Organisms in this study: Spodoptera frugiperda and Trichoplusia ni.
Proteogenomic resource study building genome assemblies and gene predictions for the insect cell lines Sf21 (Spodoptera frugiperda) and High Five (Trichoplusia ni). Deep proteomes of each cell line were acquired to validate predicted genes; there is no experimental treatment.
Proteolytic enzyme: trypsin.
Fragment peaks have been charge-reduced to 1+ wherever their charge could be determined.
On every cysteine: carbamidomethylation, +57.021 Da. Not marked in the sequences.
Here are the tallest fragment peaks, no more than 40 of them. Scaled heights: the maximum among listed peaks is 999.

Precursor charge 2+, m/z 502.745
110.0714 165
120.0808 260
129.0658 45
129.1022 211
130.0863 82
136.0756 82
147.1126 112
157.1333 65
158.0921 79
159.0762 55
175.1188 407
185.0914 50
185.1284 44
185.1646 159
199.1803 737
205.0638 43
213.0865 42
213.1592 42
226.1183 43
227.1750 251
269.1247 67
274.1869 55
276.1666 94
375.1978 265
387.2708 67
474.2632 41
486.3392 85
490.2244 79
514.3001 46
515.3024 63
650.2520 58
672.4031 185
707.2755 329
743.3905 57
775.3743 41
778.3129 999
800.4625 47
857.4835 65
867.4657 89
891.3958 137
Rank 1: LLAGCDAER
Chance of being right: 0.99
PTMs: only the fixed ones
Molecular formula: C40H69N13O15S
Monoisotopic mass: 1003.4757 Da
Intensity explained: 60%
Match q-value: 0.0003
Observed mass: 1003.475 Da
Residues the ladder does not order: A7-E8
Annotated peaks: 175.12 is y1, 375.20 is y3, 490.22 is y4, 650.25 is y5, 707.28 is y6, 778.31 is y7, 891.40 is y8, 227.18 is b2, 158.09 is y1-17, 199.18 is a2, 129.07 is int(AG), 157.13 is int(LA-28), 185.13 is int(LA)